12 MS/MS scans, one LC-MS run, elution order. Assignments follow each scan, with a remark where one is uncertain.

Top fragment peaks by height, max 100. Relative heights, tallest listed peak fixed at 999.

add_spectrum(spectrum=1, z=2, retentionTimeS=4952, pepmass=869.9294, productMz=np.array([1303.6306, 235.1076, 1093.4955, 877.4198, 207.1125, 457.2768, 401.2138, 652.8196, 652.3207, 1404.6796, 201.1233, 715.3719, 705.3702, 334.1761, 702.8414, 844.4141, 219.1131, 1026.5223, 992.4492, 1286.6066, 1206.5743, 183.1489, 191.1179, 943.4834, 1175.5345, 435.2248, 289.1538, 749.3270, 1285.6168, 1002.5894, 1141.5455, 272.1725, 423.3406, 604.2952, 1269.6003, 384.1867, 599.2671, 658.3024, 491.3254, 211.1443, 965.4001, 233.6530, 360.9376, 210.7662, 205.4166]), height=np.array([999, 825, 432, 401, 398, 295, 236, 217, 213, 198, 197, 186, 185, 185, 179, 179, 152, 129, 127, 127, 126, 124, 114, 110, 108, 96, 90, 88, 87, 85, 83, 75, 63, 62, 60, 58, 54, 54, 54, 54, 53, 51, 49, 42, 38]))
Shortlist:
1. YAVTPLTDGDRPMSSK picked at isotope +1 (near certain)
Modified residues: none
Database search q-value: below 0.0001
Protein: Porin domain-containing protein (CT0893, Q8KE01)
Position in protein: 318-333
Ion assignments: 183.15 [PL-28 internal] | 201.12 [VT internal] | 207.11 [a2] | 211.14 [PL internal] | 235.11 [b2] | 334.18 [b3] | 435.22 [b4] | 599.27 [PLTDGD internal] | 652.32 [y12^2] | 652.82 [y12^2+i] | 702.84 [y13^2] | 705.37 [y6] | 877.42 [y8] | 992.45 [y9] | 1093.50 [y10] | 1206.57 [y11] | 1269.60 [b12-17] | 1285.62 [y12-18] | 1286.61 [y12-17] | 1303.63 [y12] | 1404.68 [y13]

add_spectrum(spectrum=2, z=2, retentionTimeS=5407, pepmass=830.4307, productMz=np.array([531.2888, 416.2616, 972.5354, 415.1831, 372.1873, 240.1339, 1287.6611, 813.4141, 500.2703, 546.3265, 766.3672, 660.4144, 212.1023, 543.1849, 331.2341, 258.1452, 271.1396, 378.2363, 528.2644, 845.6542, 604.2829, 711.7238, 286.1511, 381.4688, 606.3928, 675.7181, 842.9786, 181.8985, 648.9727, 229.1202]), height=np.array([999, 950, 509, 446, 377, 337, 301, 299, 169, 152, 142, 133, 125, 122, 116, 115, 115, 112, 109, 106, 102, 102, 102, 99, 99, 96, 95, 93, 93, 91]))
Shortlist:
1. EKNPSMPTDLSGAALK picked at isotope +1 (very likely)
Modified residues: none
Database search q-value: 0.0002
Protein: Pentapeptide repeat family protein (CT0918, Q8KDX6)
Position in protein: 3-18
Ion assignments: 240.13 [b2-18] | 258.15 [b2] | 331.23 [y3] | 372.19 [b3] | 546.33 [y6] | 972.54 [y10] | 1287.66 [y13]

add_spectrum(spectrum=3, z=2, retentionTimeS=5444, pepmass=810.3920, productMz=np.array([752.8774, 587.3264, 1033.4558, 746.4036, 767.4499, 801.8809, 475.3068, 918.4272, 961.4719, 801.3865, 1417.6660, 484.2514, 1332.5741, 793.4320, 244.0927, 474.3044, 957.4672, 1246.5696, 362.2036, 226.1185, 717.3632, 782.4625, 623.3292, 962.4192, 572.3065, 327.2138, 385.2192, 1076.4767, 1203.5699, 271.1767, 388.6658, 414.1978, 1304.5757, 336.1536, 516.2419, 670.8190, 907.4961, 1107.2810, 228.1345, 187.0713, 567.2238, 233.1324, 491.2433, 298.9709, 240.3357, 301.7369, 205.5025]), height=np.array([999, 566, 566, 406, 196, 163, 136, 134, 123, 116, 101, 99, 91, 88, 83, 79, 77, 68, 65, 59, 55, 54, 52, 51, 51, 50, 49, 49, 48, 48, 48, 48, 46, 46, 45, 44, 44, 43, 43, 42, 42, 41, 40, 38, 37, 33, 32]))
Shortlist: unassigned

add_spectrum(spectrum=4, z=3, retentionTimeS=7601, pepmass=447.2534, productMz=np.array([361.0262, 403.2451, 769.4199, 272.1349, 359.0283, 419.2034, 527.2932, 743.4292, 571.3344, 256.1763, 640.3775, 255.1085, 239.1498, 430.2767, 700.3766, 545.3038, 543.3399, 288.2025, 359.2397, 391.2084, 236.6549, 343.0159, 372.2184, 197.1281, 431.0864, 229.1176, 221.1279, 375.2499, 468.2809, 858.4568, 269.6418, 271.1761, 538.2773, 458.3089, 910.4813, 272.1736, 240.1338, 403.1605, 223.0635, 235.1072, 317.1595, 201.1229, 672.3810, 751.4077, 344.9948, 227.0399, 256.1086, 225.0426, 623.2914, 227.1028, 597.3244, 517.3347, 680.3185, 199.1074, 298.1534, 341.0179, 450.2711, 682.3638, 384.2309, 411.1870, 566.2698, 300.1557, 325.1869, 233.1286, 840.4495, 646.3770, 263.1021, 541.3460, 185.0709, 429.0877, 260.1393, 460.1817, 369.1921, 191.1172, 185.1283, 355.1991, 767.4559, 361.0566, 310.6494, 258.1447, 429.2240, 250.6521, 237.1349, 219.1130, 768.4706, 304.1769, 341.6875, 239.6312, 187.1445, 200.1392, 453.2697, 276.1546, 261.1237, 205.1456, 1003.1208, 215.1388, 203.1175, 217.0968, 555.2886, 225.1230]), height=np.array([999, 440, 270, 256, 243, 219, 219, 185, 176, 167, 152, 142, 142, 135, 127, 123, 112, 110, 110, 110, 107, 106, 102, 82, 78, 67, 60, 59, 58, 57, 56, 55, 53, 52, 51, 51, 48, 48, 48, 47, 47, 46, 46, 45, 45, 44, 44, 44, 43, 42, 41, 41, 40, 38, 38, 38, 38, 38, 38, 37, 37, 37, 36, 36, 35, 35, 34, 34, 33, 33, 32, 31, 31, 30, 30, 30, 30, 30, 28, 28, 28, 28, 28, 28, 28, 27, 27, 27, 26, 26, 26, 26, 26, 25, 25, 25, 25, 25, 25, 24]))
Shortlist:
1. VRFPAELD[-18.0106]AAIR (likely)
Ion assignments: 239.15 [b2-17] | 250.65 [b4^2] | 256.18 [b2] | 271.18 [y2-17] | 288.20 [y2] | 341.69 [b6-18^2] | 359.24 [y3] | 375.25 [a3] | 403.25 [b3] | 411.19 [AELD[-18.0106] internal] | 430.28 [y4] | 527.29 [y5] | 543.34 [a5] | 571.33 [b5] | 640.38 [y6] | 672.38 [a6] | 682.36 [b6-18] | 700.38 [b6] | 751.41 [y7-18] | 769.42 [y7] | 840.45 [y8] | 910.48 [b8]

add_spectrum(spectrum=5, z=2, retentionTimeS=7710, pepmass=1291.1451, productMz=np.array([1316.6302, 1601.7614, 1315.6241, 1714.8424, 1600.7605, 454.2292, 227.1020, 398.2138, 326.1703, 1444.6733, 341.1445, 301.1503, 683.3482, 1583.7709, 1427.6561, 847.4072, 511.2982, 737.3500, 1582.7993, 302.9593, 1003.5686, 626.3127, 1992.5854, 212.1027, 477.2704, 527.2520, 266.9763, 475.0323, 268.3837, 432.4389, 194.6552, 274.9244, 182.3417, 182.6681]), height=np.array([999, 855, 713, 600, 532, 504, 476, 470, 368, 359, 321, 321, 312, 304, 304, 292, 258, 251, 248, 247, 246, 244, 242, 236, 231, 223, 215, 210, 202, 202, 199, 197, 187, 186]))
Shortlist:
1. SVNPEVQ[+0.9840]IIGVEPEGSVYGDLHGGK (toss-up)
2. SVNPEVQIIGVEPEGSVYGDLHGGK picked at isotope +1 (long shot)
The 1 Da shift has two readings: isotope or deamidation.
Protein: Cysteine synthase/cystathionine beta-synthase family protein (CT1921, Q8KB68)
Position in protein: 193-217
Ion assignments under the best match: 301.15 [b3] | 326.17 [PEV internal] | 341.14 [NPE internal] | 398.21 [y4] | 511.30 [y5] | 527.25 [b5] | 626.31 [b6] | 683.35 [y7] | 737.35 [b7-18] | 1315.62 [y13] | 1316.63 [y13+i] | 1427.66 [y14-17] | 1444.67 [y14] | 1600.76 [y16] | 1601.76 [y16+i]

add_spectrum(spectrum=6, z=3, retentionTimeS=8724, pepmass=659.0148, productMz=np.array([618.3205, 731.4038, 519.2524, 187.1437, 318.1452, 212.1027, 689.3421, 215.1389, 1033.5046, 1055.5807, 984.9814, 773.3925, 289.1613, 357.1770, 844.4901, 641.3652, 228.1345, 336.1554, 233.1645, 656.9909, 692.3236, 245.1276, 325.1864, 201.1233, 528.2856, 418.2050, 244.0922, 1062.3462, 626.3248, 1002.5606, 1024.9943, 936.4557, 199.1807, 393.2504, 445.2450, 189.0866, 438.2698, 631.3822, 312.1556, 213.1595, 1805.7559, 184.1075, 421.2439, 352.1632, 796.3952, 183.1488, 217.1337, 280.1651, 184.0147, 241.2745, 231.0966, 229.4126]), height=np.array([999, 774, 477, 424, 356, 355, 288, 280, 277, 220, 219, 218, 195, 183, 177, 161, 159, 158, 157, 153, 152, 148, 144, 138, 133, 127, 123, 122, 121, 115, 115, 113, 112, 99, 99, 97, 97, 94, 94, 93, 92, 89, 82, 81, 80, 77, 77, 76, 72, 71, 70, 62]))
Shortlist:
1. STFINEINPNIIVTEGGR picked at isotope +1 (near certain)
Modified residues: none
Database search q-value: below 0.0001
Protein: DNA 3'-5' helicase (uvrD, Q8KFI3)
Position in protein: 637-654
Ion assignments: 184.11 [NP-28 internal] | 189.09 [b2] | 201.12 [VT internal] | 212.10 [NP internal] | 213.16 [IV internal] | 228.13 [IN internal] | 231.10 [TE internal] | 244.09 [NE internal] | 289.16 [y3] | 318.15 [b3-18] | 325.19 [INP internal] | 336.16 [b3] | 357.18 [INE internal] | 418.21 [y4] | 438.27 [PNII internal] | 519.25 [y5] | 618.32 [y6] | 692.32 [b6] | 731.40 [y7] | 844.49 [y8] | 1055.58 [y10]

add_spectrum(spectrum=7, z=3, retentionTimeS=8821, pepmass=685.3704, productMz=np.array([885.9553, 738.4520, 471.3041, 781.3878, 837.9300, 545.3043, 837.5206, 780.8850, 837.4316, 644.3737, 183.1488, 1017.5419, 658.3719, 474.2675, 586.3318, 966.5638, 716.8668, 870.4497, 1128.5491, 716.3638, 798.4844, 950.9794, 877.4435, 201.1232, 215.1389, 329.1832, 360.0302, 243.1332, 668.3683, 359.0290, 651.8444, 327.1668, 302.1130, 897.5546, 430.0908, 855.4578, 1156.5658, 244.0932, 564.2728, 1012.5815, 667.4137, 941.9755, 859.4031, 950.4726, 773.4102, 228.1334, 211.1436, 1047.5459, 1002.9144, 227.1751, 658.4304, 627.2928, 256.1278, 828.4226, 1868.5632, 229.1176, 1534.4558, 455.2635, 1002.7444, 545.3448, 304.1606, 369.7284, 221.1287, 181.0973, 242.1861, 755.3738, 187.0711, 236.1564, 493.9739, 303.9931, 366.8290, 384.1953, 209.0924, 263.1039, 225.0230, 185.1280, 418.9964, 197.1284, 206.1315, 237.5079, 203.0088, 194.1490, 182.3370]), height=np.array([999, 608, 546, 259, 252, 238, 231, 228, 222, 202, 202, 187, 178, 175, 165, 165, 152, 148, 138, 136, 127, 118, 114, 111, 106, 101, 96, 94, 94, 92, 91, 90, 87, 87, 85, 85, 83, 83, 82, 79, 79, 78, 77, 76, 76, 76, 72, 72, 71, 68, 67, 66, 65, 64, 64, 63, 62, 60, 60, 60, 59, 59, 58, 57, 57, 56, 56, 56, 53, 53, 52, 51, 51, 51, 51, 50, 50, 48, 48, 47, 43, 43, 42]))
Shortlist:
1. ELNKEAGLWDVLVDPARK picked at isotope +1 (likely)
2. ELN[+0.9840]KEAGLWDVLVDPARK (long shot)
The 1 Da shift has two readings: isotope or deamidation.
Protein: S-adenosylmethionine:tRNA ribosyltransferase-isomerase (queA-2, Q8KCU4)
Position in protein: 86-103
Ion assignments under the best match: 215.14 [a2] | 236.16 [y4^2] | 243.13 [b2] | 329.18 [a3] | 471.30 [y4] | 586.33 [y5] | 668.37 [y6-17] | 798.48 [y7] | 855.46 [b8] | 897.55 [y8] | 1012.58 [y9] | 1156.57 [b10]

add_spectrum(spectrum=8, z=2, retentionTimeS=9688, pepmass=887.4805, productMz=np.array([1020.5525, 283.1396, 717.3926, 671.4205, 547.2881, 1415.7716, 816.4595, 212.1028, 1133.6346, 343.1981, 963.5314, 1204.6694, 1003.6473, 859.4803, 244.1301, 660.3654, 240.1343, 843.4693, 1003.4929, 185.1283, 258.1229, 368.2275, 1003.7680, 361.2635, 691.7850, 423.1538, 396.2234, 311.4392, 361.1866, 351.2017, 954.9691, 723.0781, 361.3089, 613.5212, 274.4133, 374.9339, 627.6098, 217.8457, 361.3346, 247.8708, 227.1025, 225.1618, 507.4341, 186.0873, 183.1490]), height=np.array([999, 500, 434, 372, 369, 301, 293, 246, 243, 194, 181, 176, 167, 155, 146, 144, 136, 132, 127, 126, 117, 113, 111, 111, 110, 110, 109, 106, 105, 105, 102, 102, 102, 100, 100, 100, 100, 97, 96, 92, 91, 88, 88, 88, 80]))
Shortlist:
1. VASTPNAIGFVGLGFVD[-18.0106]K (very likely)
Modified residues: dehydration on D17
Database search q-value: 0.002
Protein: Phosphate-binding protein (CT0895, Q8KDZ9)
Position in protein: 189-206
Ion assignments: 185.13 [AI internal] | 186.09 [NA internal] | 212.10 [PN internal] | 227.10 [y2-17] | 240.13 [b3-18] | 244.13 [y2] | 283.14 [PNA internal] | 343.20 [y3] | 361.19 [GFVG internal] | 396.22 [PNAI internal] | 547.29 [y5] | 660.37 [y6] | 717.39 [y7] | 816.46 [y8] | 963.53 [y9] | 1020.55 [y10] | 1133.63 [y11] | 1204.67 [y12] | 1415.77 [y14]

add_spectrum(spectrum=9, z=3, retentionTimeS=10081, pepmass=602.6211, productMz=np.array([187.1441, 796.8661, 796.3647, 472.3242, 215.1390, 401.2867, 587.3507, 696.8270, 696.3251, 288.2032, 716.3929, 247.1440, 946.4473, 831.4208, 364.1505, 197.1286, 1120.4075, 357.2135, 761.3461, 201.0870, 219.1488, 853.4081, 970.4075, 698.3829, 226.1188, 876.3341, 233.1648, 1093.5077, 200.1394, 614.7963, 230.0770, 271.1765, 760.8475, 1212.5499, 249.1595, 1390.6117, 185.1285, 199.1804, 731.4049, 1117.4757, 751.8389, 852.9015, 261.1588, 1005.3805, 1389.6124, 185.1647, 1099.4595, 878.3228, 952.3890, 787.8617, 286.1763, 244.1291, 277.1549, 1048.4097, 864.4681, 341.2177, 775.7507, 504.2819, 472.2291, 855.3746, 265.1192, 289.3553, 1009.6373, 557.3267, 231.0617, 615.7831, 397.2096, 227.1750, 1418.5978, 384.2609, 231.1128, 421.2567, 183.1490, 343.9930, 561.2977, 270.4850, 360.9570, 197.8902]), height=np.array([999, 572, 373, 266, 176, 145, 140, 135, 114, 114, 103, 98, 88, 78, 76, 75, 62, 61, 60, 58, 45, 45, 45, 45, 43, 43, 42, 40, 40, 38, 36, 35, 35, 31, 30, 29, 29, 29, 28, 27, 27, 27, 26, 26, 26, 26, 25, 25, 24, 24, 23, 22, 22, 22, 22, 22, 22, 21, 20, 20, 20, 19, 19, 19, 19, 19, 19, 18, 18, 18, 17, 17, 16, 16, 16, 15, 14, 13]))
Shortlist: not identified

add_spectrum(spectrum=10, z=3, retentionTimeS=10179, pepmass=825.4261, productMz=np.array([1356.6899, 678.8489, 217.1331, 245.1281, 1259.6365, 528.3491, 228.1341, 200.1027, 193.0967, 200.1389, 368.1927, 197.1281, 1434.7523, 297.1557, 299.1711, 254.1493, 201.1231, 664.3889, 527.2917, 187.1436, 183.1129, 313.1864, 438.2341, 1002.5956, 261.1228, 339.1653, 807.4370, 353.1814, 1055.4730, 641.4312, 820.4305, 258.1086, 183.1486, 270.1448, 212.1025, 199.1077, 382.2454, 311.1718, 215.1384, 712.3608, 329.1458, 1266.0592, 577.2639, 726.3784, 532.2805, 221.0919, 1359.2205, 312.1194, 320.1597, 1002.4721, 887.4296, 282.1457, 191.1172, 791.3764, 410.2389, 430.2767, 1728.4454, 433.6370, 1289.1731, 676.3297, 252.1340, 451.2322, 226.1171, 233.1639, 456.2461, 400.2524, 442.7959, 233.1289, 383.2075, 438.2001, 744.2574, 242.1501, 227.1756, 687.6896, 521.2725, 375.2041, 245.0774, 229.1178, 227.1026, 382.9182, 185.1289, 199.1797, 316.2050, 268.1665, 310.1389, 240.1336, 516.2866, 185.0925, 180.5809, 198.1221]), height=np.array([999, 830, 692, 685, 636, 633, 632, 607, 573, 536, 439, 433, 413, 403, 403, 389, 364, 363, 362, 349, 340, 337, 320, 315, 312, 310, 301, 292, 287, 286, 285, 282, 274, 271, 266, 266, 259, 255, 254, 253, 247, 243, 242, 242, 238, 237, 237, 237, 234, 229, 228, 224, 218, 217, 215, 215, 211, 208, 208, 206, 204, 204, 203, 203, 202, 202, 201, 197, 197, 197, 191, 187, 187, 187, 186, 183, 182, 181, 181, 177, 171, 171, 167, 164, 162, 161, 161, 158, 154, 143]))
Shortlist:
1. QTFEAVQTVLPPENVLQQFER picked at isotope +1 (likely)
Ion assignments: 212.10 [b2-18] | 226.12 [y3^2] | 451.23 [y3] | 577.26 [b5] | 676.33 [b6] | 678.85 [y11^2] | 726.38 [y12-18^2] | 820.43 [y6] | 887.43 [b8-18] | 1259.64 [y10] | 1356.69 [y11]

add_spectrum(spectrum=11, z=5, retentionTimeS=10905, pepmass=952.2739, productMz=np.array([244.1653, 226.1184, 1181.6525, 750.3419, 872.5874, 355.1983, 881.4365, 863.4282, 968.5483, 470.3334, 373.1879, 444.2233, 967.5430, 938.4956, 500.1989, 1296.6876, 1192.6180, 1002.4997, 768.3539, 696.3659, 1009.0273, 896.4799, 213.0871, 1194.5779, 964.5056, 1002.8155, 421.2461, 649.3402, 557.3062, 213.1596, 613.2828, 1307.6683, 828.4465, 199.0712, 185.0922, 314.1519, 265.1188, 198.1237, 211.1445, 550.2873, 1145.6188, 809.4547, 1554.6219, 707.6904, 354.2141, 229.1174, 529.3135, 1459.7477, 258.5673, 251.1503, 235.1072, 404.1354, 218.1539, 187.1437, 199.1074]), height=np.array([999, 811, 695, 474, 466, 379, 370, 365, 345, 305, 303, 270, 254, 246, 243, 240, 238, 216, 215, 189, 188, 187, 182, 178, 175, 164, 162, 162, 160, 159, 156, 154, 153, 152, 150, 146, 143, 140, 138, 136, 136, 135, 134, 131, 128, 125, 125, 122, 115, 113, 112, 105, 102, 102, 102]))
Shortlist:
1. ESETAIHLPFSIYLKDFQIDEYTPQ[+0.9840]FALYDPQKDQVIEPK (toss-up)
2. ESETAIHLPFSIYLKDFQ[+0.9840]IDEYTPQFALYDPQKDQVIEPK (long shot)
3. ESETAIHLPFSIYLKDFQIDEYTPQFALYDPQKDQVIEPK picked at isotope +1 (long shot)
The 1 Da shift has two readings: isotope or deamidation.
Ion assignments under the best match: 185.09 [DP-28 internal] | 198.12 [PQ-28 internal] | 199.07 [b2-18] | 199.11 [TP internal] | 211.14 [LP internal] | 213.09 [DP internal] | 213.16 [VI internal] | 226.12 [PQ internal] | 229.12 [ID internal] | 235.11 [FS internal] | 244.17 [y2] | 251.15 [IH internal] | 265.12 [YT internal] | 354.21 [PQK internal] | 355.20 [y3-18] | 500.20 [b5-18] | 613.28 [b6-18] | 696.37 [PQKDQV internal] | 750.34 [b7-18] | 768.35 [b7] | 828.45 [y7] | 863.43 [b8-18] | 881.44 [b8] | 1009.03 [y17^2] | 1181.65 [y10] | 1194.58 [b11-18] | 1296.69 [y11] | 1307.67 [b12-18] | 1459.75 [y12]

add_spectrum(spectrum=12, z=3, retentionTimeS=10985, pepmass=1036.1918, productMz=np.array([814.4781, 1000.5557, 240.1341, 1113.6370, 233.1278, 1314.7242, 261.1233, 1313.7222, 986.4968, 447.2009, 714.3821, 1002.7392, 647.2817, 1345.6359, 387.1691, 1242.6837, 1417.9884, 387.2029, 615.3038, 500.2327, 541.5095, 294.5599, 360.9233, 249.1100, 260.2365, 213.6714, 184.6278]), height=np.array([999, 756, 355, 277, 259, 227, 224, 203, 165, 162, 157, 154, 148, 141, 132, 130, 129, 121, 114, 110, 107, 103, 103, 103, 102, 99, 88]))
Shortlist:
1. IDPAAFVKDEQMPYWAEIWPAAVTLSR picked at isotope +2 (very likely)
Modified residues: none
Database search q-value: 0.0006
Protein: Methyltransferase type 12 (CT1637, Q8KBZ3)
Position in protein: 62-88
Ion assignments: 233.13 [PY-28 internal] | 240.13 [PAA internal] | 261.12 [PY internal] | 387.17 [WAE internal] | 387.20 [PAAF internal] | 447.20 [PYW internal] | 647.28 [PYWAE internal] | 714.38 [b7] | 814.48 [y8] | 1000.56 [y9] | 1113.64 [y10] | 1242.68 [y11] | 1313.72 [y12] | 1314.72 [y12+i] | 1345.64 [b12]

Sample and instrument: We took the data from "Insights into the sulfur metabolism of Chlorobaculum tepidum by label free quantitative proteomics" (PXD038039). organism=Chlorobaculum tepidum TLS. The proteins underwent trypsin digestion. Fragmentation | HCD.